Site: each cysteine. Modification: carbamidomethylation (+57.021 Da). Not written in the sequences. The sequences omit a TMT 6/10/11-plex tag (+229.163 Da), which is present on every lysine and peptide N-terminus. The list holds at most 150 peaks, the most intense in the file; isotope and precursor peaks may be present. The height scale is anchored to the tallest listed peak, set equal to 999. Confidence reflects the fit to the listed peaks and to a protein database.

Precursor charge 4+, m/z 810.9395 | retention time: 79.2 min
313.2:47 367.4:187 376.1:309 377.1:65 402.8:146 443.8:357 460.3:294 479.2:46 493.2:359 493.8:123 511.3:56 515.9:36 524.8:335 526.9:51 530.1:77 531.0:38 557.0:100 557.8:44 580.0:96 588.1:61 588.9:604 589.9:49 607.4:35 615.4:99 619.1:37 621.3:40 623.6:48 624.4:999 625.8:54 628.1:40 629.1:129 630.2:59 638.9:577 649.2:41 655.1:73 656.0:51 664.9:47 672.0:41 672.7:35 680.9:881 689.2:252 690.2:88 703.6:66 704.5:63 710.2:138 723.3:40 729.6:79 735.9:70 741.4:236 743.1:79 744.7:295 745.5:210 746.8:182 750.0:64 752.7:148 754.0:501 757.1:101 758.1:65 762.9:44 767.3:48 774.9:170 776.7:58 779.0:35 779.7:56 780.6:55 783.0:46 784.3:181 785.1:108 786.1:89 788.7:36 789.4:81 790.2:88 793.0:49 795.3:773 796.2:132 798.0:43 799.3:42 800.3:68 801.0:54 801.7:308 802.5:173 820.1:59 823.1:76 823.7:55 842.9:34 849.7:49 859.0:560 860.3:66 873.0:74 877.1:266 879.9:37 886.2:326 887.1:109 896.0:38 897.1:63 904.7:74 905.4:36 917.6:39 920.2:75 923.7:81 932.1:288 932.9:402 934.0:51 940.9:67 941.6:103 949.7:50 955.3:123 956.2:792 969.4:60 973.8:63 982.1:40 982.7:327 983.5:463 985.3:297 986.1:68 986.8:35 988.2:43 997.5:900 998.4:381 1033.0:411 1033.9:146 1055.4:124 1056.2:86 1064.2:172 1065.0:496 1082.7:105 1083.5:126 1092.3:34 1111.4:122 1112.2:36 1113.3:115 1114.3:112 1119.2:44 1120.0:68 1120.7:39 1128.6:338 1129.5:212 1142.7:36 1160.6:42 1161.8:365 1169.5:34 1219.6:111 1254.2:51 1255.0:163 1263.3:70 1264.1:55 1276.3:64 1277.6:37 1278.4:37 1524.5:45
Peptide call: NADVQEVQYTFDLQLAQEDAKK - confident, 99%
Modifications: only the fixed ones; Formula: C135[13C]12H233N32[15N]3O46; Theoretical neutral mass: 3239.7283 Da; Precursor error: +0.2 ppm; Share of listed intensity explained: 45%; Cleavages seen: 17 of 21; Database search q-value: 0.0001; Protein match: G/T mismatch-specific thymine DNA glycosylase (Tdg, P56581); Protein positions: 316-337; Protein's organism: Mus musculus; Measured neutral mass: 3239.729 Da; Order not shown by the fragments: N1-D3, D12-L13, A20-K21
Fragment matches:
y1+ +K: 376.1
y3++ +AK: 402.8
y4++ +D: 460.3
y5++ +E: 524.8
y6++ +Q: 588.9
y7++ +A: 624.4
y8++ +L: 680.9
y9++ +Q: 744.7
y11++ +DL: 859.0
y12++ +F: 932.9
y13++ +T: 983.5
y14++ +Y: 1065.0
y14+++: 710.2
y15++ +Q: 1128.6
y15+++: 752.7
b3+ +NAD: 530.1
b4+ +V: 629.1
b5+ +Q: 757.1
b6+ +E: 886.2
b7+ +V: 985.3
b8+ +Q: 1113.3
b11+ +YTF: 1524.5
b13++ +DL: 877.1
b15++ +QL: 997.5
b16++ +A: 1033.0
b18++ +QE: 1161.8
b11-H2O++: 754.0
y1+ isotope: 377.1
b4+ isotope: 630.2
b6+ isotope: 887.1
b7+ isotope: 986.1

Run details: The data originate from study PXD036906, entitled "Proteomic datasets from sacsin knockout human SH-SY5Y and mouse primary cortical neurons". Source organism: Mus musculus. The protein sample was treated with trypsin for digestion. Spectra were acquired by CID fragmentation. Fragment tolerance: 0.5 m/z.